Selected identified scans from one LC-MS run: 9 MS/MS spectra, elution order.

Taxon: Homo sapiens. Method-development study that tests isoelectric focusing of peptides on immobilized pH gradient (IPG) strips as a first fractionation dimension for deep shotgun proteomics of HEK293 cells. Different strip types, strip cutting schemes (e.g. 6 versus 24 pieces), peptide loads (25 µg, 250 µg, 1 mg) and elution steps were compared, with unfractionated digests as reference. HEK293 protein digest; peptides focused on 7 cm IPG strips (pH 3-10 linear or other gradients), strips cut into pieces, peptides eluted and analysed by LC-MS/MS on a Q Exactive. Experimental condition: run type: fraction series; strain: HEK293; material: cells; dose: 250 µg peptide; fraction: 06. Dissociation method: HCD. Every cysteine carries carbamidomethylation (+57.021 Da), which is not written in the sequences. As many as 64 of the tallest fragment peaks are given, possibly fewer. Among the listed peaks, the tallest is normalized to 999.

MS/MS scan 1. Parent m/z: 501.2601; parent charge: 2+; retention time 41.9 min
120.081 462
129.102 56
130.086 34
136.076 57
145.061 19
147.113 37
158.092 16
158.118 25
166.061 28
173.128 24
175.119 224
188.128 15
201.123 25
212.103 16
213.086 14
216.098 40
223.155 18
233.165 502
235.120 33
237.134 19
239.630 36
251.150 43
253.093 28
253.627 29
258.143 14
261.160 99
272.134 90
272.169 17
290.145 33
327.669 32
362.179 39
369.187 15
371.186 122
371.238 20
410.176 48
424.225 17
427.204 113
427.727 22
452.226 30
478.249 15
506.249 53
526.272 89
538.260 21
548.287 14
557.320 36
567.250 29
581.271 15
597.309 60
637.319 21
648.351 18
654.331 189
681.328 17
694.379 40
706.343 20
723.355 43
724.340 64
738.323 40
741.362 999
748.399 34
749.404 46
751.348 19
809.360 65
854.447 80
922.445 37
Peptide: FLSGAVHDR (prob. 0.99)
Bond coverage: 8 of 8 | Neutral mass: 1000.506 Da | Residues the ladder does not order: none
Fragment matches: 120.08 imm F, 145.06 SG internal, 158.09 y1-NH3, 173.13 LS-CO internal, 175.12 y1, 201.12 LS internal, 216.10 SGA internal, 233.17 a2, 237.13 VH internal, 253.09 HD internal, 258.14 LSG internal, 261.16 b2, 272.13 y2-H2O, 290.15 y2, 327.67 y6++, 362.18 y7-H2O++, 371.19 y7++, 410.18 y3-NH3, 427.20 y3, 427.73 y8++, 526.27 y4, 597.31 y5, 654.33 y6, 723.36 y7-H2O, 724.34 y7-NH3, 741.36 y7, 854.45 y8

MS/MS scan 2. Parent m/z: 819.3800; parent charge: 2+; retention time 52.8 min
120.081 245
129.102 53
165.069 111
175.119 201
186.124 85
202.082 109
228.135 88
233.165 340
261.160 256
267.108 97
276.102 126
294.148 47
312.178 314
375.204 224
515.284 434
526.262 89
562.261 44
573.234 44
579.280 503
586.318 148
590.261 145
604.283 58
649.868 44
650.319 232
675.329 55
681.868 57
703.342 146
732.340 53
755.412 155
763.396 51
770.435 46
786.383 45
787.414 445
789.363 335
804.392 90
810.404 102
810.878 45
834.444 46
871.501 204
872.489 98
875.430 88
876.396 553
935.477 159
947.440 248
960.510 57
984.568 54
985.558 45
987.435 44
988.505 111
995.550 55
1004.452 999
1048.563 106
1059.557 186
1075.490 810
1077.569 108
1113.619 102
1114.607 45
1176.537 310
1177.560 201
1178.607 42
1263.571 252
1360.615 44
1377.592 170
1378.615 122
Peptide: FLNSTAGASGGAYEHR (prob. 0.90)
Bond coverage: 12 of 15 | Neutral mass: 1636.745 Da | Residues the ladder does not order: F1-L2, G11-A12, Y13-E14
Fragment matches: 120.08 imm F, 175.12 y1, 202.08 NS internal, 228.14 LN internal, 233.17 a2, 261.16 b2, 267.11 EH internal, 312.18 y2, 375.20 b3, 604.28 y4, 732.34 y6, 789.36 y7, 810.88 precursor-NH3++, 876.40 y8, 947.44 y9, 987.44 y10-NH3, 1004.45 y10, 1075.49 y11, 1176.54 y12, 1263.57 y13

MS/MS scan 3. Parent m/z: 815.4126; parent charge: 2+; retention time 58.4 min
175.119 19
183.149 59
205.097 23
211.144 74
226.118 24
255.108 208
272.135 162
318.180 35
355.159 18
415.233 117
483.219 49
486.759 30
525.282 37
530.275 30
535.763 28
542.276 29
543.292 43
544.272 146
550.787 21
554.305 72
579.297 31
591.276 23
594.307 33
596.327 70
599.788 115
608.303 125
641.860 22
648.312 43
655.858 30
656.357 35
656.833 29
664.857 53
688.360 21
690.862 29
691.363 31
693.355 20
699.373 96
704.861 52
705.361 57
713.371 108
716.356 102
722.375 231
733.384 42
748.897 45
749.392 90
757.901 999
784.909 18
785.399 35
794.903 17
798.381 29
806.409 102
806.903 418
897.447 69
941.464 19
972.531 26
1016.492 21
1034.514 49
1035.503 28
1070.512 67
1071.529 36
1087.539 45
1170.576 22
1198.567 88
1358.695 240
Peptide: DRPARHPQEQPLW (prob. 0.99)
Bond coverage: 8 of 12 | Neutral mass: 1628.811 Da | Residues the ladder does not order: P3-R5, P7-E9
Fragment matches: 183.15 PL-CO internal, 205.10 y1, 211.14 PL internal, 226.12 PQ internal, 255.11 b2-NH3, 272.14 b2, 318.18 y2, 355.16 PQE internal, 415.23 y3, 483.22 PQEQ internal, 525.28 y4-H2O, 535.76 b9-NH3++, 543.29 y4, 544.27 b9++, 579.30 b5-NH3, 596.33 b5, 599.79 b10-NH3++, 608.30 b10++, 648.31 b11-NH3++, 656.83 b11++, 693.36 PQEQPL internal, 704.86 b12-NH3++, 705.36 b12-NH3++ isotope, 713.37 b12++, 716.36 b6-NH3, 733.38 b6, 748.90 y12-H2O++, 749.39 y12-NH3++, 757.90 y12++, 806.41 precursor-H2O++, 806.90 precursor-NH3++, 897.45 y7, 941.46 b8-NH3, 1016.49 y8-H2O, 1034.51 y8, 1070.51 b9-NH3, 1087.54 b9, 1198.57 b10-NH3, 1358.70 y11

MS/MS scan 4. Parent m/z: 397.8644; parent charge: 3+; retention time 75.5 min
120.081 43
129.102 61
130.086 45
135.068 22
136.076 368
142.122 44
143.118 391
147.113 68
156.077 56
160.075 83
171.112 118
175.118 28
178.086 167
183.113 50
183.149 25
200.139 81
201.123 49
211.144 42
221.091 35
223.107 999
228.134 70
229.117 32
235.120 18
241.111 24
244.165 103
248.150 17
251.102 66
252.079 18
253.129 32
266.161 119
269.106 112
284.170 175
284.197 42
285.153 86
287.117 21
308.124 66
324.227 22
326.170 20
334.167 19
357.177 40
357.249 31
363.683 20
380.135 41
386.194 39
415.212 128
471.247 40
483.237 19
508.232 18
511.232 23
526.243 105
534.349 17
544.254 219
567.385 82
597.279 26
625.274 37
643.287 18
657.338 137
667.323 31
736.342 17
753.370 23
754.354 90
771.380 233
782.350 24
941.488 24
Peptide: SYGLNIEMHK (prob. 0.99)
Bond coverage: 8 of 9 | Neutral mass: 1190.571 Da | Residues the ladder does not order: S1-Y2
Fragment matches: 129.10 y1-H2O, 130.09 y1-NH3, 136.08 imm Y, 143.12 GL-CO internal, 147.11 y1, 171.11 GL internal, 200.14 LN-CO internal, 221.09 YG internal, 223.11 a2, 228.13 LN internal, 241.11 MH-CO internal, 251.10 b2, 266.16 y2-H2O, 269.11 MH internal, 284.17 y2, 285.15 GLN internal, 308.12 b3, 357.18 NIE internal, 386.19 y6++, 415.21 y3, 471.25 y8++, 511.23 IEMH internal, 526.24 y4-H2O, 544.25 y4, 657.34 y5, 753.37 y6-H2O, 754.35 y6-NH3, 771.38 y6, 941.49 y8

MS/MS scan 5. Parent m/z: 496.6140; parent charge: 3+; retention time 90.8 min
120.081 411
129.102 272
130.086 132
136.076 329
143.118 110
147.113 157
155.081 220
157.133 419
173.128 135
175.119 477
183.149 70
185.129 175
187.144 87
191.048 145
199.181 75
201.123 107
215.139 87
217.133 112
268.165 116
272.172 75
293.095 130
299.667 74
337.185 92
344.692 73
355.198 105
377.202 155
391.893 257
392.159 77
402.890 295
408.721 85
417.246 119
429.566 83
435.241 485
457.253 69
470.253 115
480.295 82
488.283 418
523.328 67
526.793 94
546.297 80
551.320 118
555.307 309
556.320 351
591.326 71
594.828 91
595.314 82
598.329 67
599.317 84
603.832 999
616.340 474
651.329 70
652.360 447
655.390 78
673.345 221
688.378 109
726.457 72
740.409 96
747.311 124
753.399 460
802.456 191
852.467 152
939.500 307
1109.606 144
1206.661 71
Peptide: ALPPGLSVHQALER (prob. 0.99)
Bond coverage: 11 of 13 | Neutral mass: 1486.820 Da | Residues the ladder does not order: A1-L2, L12-E13
Fragment matches: 155.08 PG internal, 157.13 a2, 173.13 LS-CO internal, 175.12 y1, 185.13 b2, 201.12 LS internal, 268.17 PGL internal, 299.67 y5-H2O++, 355.20 PGLS internal, 377.20 y6++, 402.89 y11+++, 417.25 y3, 435.24 y12+++, 470.25 y8++, 488.28 y4, 526.79 y9++, 546.30 y10-H2O++, 551.32 PPGLSV internal, 555.31 y10++, 591.33 PGLSVH internal, 594.83 y11-H2O++, 595.31 y11-NH3++, 598.33 y5-H2O, 599.32 y5-NH3, 603.83 y11++, 616.34 y5, 652.36 y12++, 753.40 y6, 852.47 y7, 939.50 y8, 1109.61 y10, 1206.66 y11

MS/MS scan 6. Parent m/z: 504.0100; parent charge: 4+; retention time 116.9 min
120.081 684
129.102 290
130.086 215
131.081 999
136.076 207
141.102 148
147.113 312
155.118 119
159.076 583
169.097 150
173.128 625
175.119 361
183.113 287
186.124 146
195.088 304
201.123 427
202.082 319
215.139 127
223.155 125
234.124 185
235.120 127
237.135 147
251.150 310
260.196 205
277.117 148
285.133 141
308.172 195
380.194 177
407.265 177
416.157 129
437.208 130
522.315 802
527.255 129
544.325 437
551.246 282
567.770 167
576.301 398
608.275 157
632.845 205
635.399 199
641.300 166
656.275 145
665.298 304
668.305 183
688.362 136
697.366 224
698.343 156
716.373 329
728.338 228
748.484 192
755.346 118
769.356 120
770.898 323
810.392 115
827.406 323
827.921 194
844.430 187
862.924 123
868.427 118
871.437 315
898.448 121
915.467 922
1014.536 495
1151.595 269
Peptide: LSASNFELHVAQGDHFIK (prob. 0.99)
Bond coverage: 15 of 17 | Neutral mass: 2012.011 Da | Residues the ladder does not order: L1-S2, G13-D14
Fragment matches: 120.08 imm F, 129.10 y1-H2O, 130.09 y1-NH3, 131.08 SA-CO internal, 147.11 y1, 159.08 SA internal, 173.13 a2, 183.11 b2-H2O, 201.12 b2, 202.08 SN internal, 223.16 LH-CO internal, 237.14 HV internal, 251.15 LH internal, 260.20 y2, 277.12 FE internal, 285.13 HF internal, 308.17 HVA internal, 380.19 ELH internal, 407.27 y3, 544.33 y4, 576.30 y10++, 632.85 y11++, 688.36 y12-H2O++, 697.37 y12++, 716.37 y6, 770.90 y13++, 827.41 y7-NH3, 827.92 y14++, 844.43 y7, 862.92 y15-NH3++, 871.44 y15++, 898.45 y8-NH3, 915.47 y8, 1014.54 y9, 1151.60 y10

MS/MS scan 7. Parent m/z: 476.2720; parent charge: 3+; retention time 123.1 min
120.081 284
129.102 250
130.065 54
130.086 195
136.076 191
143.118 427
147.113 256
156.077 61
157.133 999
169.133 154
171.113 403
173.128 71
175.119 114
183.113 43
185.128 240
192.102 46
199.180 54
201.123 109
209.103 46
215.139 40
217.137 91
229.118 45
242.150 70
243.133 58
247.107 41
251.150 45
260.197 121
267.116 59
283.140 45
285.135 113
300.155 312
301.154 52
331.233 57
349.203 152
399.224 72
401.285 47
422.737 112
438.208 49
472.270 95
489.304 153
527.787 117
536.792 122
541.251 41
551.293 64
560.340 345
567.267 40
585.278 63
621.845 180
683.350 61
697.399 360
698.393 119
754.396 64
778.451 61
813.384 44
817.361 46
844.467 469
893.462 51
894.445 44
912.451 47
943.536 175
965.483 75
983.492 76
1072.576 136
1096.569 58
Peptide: ALGLEVFHAGTALK (prob. 0.99)
Bond coverage: 11 of 13 | Neutral mass: 1425.794 Da | Residues the ladder does not order: A1-L2, G10-T11
Fragment matches: 120.08 imm F, 129.10 y1-H2O, 130.09 y1-NH3, 143.12 LG-CO internal, 147.11 y1, 157.13 a2, 171.11 LG internal, 185.13 b2, 201.12 EV-CO internal, 209.10 HA internal, 215.14 LE-CO internal, 229.12 EV internal, 242.15 b3, 243.13 LE internal, 260.20 y2, 285.14 FH internal, 300.16 GLE internal, 331.23 y3, 349.20 y7++, 399.22 GLEV internal, 422.74 y8++, 472.27 y9++, 489.30 y5, 527.79 y10-H2O++, 536.79 y10++, 560.34 y6, 621.85 y12++, 697.40 y7, 844.47 y8, 943.54 y9, 1072.58 y10, 1096.57 b11

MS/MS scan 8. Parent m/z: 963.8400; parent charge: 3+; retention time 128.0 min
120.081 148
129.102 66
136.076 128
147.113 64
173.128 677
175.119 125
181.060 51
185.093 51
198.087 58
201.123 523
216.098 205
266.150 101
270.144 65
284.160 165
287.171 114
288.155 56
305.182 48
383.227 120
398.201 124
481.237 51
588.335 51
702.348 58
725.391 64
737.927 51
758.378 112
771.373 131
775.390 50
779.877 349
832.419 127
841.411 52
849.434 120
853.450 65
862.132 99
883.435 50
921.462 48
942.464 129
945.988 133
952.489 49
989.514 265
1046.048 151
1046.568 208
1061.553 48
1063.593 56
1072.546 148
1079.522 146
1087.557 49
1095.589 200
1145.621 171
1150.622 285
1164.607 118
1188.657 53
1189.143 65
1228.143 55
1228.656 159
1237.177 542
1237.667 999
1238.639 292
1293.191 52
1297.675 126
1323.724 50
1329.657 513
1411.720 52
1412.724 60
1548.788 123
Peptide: SLSQPSVVLSGTAIHNFPTVQHQELAK with an M+1 precursor (prob. 0.85); alternatively SLSQ[Deamidated]PSVVLSGTAIHNFPTVQHQELAK (prob. 0.05)
Bond coverage: 15 of 26 | Neutral mass: 2888.498 Da (M+1 peak) | Residues the ladder does not order: S1-L2, P5-V7, G11-I14, P18-V20, Q23-A26
Fragment matches, assuming the first: 120.08 imm F, 129.10 y1-H2O, 147.11 y1, 173.13 a2, 185.09 PS internal, 198.09 SQ-H2O internal, 201.12 b2, 216.10 SQ internal, 266.15 PSV-H2O internal, 270.14 b3-H2O, 284.16 PSV internal, 288.16 b3, 383.23 PSVV internal, 398.20 b4-H2O, 588.34 y5, 725.39 y6, 853.45 y7, 945.99 y17++, 989.51 y18++, 1046.05 y19++, 1095.59 y20++, 1150.62 y10, 1228.14 y23-H2O++, 1228.66 y23-NH3++, 1237.18 y23++, 1237.67 y23++ isotope, 1297.68 y11, 1323.72 b14-NH3, 1411.72 y12, 1412.72 y12 isotope, 1548.79 y13

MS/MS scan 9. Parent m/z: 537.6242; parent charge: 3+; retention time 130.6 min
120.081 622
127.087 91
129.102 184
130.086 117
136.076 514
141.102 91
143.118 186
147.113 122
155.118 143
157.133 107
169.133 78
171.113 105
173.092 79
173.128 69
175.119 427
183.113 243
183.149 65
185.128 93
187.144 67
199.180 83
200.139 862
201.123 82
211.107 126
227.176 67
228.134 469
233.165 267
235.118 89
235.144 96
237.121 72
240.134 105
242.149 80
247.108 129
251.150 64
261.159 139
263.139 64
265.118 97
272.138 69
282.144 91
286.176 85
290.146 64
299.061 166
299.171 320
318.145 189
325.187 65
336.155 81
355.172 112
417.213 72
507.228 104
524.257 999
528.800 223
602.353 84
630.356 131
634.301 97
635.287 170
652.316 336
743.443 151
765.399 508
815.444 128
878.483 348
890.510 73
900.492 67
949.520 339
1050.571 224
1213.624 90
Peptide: NLAVYTALLQPHDR (prob. 0.99)
Bond coverage: 11 of 13 | Neutral mass: 1609.851 Da | Residues the ladder does not order: N1-L2, P11-H12
Fragment matches: 136.08 imm Y, 143.12 AV-CO internal, 157.13 LA-CO internal, 171.11 AV internal, 173.09 TA internal, 175.12 y1, 185.13 LA internal, 199.18 LL-CO internal, 200.14 a2, 211.11 b2-NH3, 227.18 LL internal, 228.13 b2, 235.12 PH internal, 235.14 VY-CO internal, 237.12 YT-CO internal, 242.15 LQ internal, 247.11 YT-H2O internal, 263.14 VY internal, 265.12 YT internal, 272.14 y2-H2O, 282.14 b3-NH3, 286.18 TAL internal, 290.15 y2, 299.17 b3, 318.15 y5-NH3++, 336.16 YTA internal, 507.23 y4-NH3, 524.26 y4, 634.30 y5-H2O, 635.29 y5-NH3, 652.32 y5, 765.40 y6, 878.48 y7, 949.52 y8, 1050.57 y9, 1213.62 y10